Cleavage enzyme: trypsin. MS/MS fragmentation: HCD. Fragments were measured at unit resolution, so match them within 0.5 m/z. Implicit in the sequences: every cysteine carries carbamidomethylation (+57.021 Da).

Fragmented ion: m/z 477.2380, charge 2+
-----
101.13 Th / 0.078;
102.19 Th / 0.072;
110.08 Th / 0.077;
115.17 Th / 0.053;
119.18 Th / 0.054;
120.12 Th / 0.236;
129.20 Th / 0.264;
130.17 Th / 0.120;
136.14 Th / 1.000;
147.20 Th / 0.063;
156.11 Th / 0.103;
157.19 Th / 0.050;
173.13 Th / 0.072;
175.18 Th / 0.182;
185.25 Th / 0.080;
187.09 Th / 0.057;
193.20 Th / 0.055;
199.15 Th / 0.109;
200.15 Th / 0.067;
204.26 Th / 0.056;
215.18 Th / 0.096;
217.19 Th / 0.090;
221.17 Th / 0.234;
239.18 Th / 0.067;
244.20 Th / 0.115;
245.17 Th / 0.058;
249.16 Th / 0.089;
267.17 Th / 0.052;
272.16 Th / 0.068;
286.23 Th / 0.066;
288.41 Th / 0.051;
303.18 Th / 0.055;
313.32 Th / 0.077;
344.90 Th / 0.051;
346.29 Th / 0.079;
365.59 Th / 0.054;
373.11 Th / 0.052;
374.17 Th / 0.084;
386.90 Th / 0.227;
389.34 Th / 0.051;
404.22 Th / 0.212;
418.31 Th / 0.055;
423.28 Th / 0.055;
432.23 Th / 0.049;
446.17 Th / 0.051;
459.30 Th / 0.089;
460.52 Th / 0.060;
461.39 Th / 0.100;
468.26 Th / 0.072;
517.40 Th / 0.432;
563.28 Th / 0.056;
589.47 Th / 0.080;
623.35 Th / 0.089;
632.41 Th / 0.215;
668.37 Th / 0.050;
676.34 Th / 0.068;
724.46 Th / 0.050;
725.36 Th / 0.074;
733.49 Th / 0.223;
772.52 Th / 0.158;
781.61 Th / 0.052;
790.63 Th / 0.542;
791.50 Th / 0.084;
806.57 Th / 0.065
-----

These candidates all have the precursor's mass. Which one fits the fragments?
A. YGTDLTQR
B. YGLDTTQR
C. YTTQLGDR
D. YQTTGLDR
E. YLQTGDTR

Answer: A (YGTDLTQR). b and y ions matched to peaks: 8 for A, 6 for B, 4 for C, 3 for D and 3 for E.

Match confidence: 99%
Assigned peaks: y1 (175.18) | a2 (193.20) | b2 (221.17) | y2-NH3 (286.23) | y2 (303.18) | y7-H2O^2+ (386.90) | y3 (404.22) | precursor-H2O^2+ (468.26) | y4 (517.40) | a6 (623.35) | y5 (632.41) | y6 (733.49) | y7-H2O (772.52) | y7 (790.63) | y7 isotope (791.50)